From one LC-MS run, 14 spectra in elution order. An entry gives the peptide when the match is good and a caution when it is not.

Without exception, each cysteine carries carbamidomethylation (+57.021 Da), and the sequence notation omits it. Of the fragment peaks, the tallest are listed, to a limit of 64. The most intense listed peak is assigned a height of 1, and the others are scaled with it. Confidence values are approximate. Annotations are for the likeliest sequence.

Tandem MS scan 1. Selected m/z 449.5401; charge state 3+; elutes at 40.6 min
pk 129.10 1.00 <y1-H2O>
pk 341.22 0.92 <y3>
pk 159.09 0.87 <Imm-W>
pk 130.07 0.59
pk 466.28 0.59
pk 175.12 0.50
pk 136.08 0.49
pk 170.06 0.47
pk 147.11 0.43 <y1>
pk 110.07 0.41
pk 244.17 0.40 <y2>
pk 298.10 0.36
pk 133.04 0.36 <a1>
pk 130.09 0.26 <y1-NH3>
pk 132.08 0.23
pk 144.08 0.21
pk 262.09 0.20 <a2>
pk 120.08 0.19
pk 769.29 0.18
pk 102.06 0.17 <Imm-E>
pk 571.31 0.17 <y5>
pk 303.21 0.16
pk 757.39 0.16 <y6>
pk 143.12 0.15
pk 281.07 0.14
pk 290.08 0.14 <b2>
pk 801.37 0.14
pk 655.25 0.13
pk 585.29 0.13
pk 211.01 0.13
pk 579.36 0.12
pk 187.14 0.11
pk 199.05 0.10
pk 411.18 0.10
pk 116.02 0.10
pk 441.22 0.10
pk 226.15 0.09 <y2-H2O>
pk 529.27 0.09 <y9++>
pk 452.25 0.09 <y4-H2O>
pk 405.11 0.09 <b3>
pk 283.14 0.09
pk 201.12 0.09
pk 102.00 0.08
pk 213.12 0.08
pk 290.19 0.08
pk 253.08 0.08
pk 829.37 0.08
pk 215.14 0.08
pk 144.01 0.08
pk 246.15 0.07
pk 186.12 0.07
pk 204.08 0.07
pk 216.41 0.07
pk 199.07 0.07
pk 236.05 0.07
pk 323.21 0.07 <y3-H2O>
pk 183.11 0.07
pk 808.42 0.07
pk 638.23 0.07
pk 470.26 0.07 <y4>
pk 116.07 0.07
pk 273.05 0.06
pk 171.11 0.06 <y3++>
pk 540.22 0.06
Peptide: CEDGKWTEPPK - 0.99

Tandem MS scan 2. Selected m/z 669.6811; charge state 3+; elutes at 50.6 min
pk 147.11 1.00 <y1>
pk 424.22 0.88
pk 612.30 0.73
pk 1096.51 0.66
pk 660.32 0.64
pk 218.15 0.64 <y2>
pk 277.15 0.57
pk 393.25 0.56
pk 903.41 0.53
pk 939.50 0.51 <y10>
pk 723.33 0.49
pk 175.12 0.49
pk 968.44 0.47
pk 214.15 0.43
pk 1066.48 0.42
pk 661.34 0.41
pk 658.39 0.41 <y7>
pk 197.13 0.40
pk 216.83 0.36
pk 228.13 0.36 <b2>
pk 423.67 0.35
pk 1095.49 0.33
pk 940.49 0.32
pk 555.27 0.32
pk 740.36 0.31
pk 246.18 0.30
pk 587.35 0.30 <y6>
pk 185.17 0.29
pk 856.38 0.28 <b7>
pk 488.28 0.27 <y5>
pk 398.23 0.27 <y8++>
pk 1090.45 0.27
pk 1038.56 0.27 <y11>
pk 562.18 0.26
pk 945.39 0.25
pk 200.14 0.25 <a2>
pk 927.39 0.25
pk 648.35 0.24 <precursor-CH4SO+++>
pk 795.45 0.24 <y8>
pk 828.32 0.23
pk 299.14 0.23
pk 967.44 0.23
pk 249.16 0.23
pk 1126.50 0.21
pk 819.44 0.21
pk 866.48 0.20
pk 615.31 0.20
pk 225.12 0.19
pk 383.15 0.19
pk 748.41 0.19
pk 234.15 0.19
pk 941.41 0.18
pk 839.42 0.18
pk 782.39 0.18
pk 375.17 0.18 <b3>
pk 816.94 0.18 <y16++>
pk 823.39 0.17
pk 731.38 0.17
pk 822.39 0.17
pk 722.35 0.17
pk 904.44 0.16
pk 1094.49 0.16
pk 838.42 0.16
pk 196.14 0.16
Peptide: INM[+15.9949]AHLCIVGSHAVNGVAK - 0.99

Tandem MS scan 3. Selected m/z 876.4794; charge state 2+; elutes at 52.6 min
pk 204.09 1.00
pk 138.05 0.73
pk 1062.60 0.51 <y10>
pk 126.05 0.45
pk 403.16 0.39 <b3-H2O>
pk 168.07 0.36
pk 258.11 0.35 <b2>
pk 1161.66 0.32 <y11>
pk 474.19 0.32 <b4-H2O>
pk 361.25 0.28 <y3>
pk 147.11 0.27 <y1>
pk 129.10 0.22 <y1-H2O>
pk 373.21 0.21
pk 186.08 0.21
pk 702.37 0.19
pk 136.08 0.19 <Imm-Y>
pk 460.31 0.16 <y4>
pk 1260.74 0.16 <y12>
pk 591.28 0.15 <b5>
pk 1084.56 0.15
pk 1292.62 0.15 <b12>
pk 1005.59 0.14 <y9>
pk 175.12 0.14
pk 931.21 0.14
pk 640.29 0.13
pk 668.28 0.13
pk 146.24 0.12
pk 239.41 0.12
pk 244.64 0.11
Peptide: EQYAVVGHSAHIVTLK - 0.99

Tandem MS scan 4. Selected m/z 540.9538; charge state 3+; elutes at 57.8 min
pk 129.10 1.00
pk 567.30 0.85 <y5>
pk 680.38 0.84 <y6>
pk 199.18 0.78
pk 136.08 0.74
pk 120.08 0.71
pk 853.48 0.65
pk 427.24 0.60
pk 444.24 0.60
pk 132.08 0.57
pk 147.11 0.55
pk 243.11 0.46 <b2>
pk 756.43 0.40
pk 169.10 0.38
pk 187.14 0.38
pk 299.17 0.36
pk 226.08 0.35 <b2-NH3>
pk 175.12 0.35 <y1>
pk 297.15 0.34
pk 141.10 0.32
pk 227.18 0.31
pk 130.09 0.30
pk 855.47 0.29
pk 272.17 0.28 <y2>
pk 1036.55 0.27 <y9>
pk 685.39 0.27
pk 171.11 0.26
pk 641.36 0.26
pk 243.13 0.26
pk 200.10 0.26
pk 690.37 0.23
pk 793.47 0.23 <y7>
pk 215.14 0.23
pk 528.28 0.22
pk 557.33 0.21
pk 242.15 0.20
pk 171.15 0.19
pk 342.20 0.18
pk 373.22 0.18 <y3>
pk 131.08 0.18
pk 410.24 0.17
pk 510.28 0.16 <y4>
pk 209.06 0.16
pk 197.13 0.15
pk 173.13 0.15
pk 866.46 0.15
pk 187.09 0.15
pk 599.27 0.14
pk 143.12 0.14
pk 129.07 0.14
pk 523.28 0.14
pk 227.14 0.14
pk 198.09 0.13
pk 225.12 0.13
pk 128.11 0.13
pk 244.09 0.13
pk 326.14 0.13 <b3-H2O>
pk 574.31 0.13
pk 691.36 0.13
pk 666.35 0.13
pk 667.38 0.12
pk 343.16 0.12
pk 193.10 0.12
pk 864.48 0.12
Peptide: NQTLQNEILGHTPR - 0.99
Likely also present: LLPAQLPAEK (2+), giving y1 147.11, b2 227.18, y4 444.24, y5 557.33, y6 685.39, y7 756.43, y8 853.48

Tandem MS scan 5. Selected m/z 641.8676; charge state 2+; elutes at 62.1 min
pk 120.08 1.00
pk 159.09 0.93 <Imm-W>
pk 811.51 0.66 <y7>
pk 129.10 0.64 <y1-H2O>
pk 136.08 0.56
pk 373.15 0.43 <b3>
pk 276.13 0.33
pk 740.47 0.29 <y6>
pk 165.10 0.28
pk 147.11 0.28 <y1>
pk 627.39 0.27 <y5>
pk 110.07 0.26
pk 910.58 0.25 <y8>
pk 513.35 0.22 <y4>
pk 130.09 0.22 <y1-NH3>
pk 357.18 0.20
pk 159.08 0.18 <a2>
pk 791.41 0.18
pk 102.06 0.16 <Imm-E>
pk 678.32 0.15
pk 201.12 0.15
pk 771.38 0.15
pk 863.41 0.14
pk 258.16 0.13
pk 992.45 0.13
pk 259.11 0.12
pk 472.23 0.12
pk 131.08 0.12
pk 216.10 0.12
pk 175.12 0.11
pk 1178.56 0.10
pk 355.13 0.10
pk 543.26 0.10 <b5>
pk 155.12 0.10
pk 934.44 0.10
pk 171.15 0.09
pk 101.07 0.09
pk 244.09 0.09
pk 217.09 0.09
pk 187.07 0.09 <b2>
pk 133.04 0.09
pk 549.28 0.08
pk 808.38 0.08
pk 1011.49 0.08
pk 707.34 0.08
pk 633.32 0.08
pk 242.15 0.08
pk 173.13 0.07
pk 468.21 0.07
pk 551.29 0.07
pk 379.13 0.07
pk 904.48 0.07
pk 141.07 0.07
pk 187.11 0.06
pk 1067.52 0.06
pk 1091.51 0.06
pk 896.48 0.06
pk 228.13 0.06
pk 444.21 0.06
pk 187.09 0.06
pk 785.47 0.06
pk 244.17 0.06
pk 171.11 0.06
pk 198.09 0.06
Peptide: GEWVALNPLRK - 0.99

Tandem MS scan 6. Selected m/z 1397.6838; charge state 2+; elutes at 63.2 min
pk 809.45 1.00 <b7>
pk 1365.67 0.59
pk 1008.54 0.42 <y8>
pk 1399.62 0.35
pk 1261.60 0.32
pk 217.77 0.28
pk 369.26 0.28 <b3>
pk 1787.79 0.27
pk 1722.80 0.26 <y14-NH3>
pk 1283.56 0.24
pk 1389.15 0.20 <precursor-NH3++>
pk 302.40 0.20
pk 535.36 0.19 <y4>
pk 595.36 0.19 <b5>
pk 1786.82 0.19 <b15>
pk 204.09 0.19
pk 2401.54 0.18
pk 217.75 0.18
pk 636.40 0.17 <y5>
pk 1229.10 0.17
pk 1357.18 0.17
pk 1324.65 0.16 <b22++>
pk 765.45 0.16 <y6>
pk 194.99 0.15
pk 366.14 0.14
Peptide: LVRPEVDVM[+15.9949]CTAFHDNEETFLKK - 0.90

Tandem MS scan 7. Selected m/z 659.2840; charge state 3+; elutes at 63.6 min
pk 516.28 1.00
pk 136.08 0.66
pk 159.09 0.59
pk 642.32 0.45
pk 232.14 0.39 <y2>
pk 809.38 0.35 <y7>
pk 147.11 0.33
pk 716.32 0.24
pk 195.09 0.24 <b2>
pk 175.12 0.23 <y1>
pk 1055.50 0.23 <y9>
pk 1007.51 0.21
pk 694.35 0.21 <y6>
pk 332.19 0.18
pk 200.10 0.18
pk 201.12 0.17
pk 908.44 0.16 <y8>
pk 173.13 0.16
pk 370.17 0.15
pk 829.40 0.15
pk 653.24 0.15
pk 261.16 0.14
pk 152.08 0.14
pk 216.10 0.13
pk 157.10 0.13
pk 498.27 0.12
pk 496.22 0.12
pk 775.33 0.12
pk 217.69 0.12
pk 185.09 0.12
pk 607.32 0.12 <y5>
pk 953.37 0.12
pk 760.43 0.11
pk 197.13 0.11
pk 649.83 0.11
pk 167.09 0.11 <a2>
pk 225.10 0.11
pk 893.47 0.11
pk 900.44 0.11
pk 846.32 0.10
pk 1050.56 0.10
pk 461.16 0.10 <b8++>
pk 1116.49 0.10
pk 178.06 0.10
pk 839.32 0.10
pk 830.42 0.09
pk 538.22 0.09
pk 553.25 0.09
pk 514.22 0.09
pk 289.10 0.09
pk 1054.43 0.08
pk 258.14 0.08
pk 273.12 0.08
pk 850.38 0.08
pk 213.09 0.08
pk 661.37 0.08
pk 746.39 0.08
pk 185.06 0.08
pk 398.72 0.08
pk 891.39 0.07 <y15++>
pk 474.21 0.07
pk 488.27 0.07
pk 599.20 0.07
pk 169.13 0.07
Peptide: GHGEDHCQFVDSFLDGR - 0.99

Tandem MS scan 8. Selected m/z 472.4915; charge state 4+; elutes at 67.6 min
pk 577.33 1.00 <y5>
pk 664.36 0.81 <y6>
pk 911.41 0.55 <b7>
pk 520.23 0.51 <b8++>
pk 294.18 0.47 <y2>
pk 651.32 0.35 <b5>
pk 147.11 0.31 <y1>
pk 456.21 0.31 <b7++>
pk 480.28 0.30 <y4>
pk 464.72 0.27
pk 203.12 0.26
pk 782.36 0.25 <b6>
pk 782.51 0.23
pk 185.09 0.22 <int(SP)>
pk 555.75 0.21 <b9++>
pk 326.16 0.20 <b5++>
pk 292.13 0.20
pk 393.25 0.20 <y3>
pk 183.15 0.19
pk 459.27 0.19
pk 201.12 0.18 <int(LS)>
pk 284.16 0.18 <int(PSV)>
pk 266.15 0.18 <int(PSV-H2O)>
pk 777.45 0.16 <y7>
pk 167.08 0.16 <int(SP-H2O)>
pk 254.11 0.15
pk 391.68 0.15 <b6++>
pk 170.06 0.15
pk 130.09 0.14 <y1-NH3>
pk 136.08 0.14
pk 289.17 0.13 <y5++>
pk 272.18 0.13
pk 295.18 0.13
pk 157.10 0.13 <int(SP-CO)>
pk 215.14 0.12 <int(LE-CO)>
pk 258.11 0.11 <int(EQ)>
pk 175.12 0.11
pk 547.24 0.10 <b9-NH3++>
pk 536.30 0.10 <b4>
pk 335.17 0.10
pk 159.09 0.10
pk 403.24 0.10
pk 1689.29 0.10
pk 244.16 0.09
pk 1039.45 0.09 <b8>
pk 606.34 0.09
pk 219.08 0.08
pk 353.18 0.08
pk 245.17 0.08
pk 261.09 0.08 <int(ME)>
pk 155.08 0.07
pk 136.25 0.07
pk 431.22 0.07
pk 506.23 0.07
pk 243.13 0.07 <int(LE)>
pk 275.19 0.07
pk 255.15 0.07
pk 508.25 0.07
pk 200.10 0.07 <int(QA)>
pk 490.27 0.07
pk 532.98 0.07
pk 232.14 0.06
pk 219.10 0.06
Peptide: HRLEDMEQALSPSVFK - 0.99

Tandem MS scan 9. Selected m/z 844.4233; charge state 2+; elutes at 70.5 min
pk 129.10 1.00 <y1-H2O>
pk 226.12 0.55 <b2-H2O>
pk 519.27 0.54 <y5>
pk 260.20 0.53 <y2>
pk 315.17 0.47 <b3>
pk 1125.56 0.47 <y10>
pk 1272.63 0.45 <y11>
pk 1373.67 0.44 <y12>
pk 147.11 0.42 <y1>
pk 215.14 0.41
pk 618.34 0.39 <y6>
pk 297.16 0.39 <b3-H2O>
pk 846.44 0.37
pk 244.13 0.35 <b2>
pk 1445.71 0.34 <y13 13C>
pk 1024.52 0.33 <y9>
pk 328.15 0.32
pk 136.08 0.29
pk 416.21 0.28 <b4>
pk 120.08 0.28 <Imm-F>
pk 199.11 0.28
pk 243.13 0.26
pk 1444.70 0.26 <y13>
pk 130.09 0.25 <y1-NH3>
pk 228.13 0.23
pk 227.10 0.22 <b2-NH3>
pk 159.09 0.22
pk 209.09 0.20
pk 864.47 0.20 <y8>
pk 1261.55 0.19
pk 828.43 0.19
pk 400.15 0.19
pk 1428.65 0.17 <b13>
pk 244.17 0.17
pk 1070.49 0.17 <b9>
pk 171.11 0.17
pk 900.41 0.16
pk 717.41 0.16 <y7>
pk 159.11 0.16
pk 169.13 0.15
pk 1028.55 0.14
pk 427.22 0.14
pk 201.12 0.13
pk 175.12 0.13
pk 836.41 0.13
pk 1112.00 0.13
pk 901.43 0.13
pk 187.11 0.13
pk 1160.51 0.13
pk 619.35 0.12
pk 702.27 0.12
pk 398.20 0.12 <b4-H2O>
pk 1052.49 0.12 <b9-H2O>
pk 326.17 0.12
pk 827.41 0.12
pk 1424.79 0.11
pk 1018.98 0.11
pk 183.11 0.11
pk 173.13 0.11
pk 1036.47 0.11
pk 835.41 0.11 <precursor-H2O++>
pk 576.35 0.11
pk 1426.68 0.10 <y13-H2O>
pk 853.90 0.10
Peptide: DKATFTCFVVGSDLK - 0.99

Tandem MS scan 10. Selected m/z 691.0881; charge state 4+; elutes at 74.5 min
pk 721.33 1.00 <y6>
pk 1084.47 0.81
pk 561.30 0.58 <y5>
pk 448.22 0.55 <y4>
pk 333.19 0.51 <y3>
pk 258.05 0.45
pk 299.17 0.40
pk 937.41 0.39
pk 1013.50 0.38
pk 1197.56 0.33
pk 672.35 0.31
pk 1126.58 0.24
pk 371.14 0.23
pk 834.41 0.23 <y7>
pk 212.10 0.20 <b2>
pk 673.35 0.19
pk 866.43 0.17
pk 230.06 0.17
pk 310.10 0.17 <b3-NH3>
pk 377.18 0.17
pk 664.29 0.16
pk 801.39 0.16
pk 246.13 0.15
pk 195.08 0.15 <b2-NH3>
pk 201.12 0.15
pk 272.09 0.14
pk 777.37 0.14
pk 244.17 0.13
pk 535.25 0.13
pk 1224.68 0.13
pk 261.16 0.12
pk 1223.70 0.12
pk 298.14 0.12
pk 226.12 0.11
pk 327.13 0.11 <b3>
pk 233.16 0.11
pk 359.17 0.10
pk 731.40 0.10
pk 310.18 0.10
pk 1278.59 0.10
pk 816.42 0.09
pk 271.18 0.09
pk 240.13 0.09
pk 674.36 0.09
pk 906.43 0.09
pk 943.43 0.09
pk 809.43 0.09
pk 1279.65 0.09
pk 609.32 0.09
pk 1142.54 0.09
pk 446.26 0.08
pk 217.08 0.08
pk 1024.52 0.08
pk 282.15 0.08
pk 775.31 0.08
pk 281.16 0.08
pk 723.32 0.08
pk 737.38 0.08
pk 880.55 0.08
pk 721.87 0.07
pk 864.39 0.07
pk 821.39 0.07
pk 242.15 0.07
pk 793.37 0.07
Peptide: NPDPWAKNLNEKDYELLCLDGTR - 0.90

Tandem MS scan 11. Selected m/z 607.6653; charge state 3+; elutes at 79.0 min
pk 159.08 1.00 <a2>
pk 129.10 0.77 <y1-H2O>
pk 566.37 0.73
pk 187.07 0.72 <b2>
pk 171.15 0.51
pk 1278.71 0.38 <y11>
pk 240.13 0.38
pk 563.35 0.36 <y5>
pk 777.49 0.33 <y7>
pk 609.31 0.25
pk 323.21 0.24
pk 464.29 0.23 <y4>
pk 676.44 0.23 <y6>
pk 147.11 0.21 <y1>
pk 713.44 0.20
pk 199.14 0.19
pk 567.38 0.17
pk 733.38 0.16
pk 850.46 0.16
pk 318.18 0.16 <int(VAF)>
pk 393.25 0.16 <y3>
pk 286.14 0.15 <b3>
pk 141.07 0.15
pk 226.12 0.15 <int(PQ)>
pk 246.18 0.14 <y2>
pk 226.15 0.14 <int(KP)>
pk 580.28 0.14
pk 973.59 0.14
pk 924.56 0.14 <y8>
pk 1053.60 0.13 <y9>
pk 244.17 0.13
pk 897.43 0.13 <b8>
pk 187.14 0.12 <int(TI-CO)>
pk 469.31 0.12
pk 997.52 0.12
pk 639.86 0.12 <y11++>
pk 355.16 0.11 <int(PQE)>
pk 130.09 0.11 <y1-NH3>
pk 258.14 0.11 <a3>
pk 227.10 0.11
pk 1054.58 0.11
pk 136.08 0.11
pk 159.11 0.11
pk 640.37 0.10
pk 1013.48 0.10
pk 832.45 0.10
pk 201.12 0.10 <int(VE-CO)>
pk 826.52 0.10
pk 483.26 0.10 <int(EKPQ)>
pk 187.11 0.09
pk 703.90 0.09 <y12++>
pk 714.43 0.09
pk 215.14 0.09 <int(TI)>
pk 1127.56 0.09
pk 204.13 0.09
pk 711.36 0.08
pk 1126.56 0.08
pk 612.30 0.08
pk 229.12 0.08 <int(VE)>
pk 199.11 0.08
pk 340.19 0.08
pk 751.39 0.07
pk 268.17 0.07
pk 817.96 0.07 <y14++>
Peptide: DAVEKPQEFTIVAFVK - 0.99

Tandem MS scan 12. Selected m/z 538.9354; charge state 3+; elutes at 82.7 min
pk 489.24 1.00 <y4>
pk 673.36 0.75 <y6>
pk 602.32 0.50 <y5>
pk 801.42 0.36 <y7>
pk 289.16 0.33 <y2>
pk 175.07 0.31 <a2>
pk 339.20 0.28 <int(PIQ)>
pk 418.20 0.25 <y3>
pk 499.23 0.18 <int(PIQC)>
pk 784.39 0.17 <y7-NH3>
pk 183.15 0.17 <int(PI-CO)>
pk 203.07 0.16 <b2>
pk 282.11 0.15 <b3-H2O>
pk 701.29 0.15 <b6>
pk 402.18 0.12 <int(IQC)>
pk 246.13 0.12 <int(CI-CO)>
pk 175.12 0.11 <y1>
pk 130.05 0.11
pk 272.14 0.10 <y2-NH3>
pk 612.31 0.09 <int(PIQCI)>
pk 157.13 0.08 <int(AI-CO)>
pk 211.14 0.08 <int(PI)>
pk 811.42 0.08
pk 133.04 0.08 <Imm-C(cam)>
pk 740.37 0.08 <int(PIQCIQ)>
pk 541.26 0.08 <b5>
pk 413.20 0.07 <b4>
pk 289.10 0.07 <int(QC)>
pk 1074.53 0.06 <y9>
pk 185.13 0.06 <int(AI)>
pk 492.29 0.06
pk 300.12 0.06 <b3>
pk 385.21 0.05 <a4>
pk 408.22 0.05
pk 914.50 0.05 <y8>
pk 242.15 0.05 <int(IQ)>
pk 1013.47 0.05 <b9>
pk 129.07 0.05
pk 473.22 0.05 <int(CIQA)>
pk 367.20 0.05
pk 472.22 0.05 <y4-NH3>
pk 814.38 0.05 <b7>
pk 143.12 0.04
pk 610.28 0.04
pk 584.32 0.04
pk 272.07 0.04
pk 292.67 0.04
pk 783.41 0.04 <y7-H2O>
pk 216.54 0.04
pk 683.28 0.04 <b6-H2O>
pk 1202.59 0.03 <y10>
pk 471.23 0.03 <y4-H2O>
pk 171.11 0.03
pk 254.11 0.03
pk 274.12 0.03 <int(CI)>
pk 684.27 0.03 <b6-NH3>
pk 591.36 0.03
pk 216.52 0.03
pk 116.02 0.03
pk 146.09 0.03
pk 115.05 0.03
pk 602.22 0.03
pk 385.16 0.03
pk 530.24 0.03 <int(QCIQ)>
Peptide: DSPIQCIQAIAENR - 0.99

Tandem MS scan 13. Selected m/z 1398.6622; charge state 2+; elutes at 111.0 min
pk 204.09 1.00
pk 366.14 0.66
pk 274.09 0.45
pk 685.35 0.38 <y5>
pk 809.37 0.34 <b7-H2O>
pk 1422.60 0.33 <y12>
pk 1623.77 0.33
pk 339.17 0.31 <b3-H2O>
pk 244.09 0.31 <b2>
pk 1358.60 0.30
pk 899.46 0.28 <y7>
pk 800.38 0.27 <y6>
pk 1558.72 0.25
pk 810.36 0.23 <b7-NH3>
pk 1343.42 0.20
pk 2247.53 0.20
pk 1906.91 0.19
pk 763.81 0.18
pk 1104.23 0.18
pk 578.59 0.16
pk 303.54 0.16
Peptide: ENIQDNISLFSLGM[+15.9949]GFDVDYDFLK - 0.60

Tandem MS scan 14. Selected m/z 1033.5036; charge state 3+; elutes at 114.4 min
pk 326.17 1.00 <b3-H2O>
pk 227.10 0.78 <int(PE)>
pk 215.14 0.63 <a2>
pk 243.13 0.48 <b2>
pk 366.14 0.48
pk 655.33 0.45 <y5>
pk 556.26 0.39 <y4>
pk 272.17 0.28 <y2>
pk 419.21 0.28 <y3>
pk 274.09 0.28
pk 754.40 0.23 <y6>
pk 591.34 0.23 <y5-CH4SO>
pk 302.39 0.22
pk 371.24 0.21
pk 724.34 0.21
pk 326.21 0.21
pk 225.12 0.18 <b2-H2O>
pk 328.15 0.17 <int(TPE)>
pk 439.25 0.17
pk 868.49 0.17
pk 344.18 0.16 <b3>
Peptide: ELTPEVLQEWLDELEEM[+15.9949]MLVVHM[+15.9949]PR - 0.50; else ELTPEVLQEWLDELEEMM[+15.9949]LVVHM[+15.9949]PR - 0.40
The fragments leave the site open.

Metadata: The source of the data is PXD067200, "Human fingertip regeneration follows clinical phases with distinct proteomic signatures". Sample: Homo sapiens. Recorded for this sample: material: wound fluid; clinical group: fingertip amputation wound; treatment: silicone finger cap. Proteins were proteolysed with trypsin. Instrument: Q Exactive HF.